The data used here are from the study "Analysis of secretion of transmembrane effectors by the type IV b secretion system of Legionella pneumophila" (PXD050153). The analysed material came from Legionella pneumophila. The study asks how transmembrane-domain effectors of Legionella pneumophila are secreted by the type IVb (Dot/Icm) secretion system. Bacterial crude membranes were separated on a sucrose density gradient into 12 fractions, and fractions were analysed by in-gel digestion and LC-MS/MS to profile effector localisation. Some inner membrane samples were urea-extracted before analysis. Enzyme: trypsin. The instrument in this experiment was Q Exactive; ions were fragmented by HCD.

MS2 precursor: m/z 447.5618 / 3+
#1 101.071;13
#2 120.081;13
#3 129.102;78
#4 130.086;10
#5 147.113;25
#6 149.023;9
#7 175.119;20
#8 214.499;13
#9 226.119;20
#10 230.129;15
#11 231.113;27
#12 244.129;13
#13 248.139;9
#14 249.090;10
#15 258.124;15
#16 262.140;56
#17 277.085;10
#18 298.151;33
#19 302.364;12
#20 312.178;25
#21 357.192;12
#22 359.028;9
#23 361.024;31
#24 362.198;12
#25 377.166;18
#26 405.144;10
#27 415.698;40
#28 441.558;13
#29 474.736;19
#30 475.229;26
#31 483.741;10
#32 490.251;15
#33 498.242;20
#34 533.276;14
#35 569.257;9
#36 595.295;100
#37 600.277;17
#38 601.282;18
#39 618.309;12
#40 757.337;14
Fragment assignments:
ion	m/z
y1 +R	175.119
y2 +H	312.178
y4 +GE	498.242
y5 +P	595.295
y5 2+	298.151
y6 2+ +K	362.198
y8 2+ +QD	483.741
y9 2+ +V	533.276
y8-H2O 2+	474.736
y8-NH3 2+	475.229
b2-H2O	258.124
b3-H2O	357.192
b5-H2O	600.277
a1	101.071
a2	248.139
prec-H2O 3+	441.558
int. DK	244.129
immonium F	120.081
Matches:
1. QFVQDKPGEHR (0.99)
Calculated monoisotopic mass: 1339.6633 Da | Specificity: one end was not made by the enzyme